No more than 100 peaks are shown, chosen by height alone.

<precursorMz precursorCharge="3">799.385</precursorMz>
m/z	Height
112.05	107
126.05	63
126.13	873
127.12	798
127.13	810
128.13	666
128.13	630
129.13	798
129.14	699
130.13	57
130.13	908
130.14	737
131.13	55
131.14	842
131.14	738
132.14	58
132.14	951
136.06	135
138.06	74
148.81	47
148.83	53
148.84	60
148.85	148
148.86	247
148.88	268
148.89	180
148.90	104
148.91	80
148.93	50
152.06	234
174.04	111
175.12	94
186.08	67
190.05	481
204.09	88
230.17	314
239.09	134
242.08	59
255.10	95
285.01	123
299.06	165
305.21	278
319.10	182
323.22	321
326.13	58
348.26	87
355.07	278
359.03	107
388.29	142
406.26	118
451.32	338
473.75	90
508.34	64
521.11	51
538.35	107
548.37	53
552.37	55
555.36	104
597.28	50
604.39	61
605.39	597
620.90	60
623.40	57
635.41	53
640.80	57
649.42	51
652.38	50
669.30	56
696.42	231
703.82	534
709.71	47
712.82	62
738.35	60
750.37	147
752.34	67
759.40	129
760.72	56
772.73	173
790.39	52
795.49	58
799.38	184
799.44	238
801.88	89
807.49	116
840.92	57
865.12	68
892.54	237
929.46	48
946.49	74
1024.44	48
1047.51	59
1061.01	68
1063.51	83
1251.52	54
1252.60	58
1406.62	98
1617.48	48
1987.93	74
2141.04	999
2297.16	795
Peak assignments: [(126.13, "tag reporter"), (127.12, "tag reporter"), (127.13, "tag reporter"), (128.13, "tag reporter"), (128.13, "tag reporter"), (129.13, "tag reporter"), (129.14, "tag reporter"), (130.13, "tag reporter"), (130.13, "tag reporter"), (130.14, "tag reporter"), (131.13, "tag reporter"), (131.14, "tag reporter"), (131.14, "tag reporter"), (132.14, "tag reporter"), (132.14, "tag reporter"), (305.21, "cleaved tag"), (406.26, "b1"), (451.32, "y1"), (473.75, "b6++"), (538.35, "y2"), (597.28, "b8++"), (640.80, "b9++"), (669.30, "b10++"), (696.42, "y4"), (703.82, "b11-H3PO4++"), (752.34, "b12-H3PO4++"), (795.49, "y5"), (799.38, "precursor+++"), (801.88, "b13-H3PO4++"), (840.92, "y14-H3PO4++"), (892.54, "y6"), (929.46, "b6-NH3"), (946.49, "b6"), (1406.62, "b11-H3PO4")]
Putative peptide: (+304.21)-TPDRGDC(+57.02)SSGS(+79.97)PVGTSK(+304.21)
Confidence in the match: 99%
Modified residues: a TMTpro tag on the N-terminus, carbamidomethylation on C7, phosphorylation on S11 and a TMTpro tag on K17
Calculated mass: 2395.1336 Da
Matched intensity: 57%
Bond coverage: 10 of 16
Taxon: Mus musculus

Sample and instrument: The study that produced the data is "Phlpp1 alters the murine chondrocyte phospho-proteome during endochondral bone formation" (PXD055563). The sample derives from Mus musculus. The sample: material: chondrocytes; extract: phosphopeptide enriched (Fe-NTA); fraction: 05. Proteolytic enzyme: trypsin. MS instrument: Orbitrap Fusion Lumos.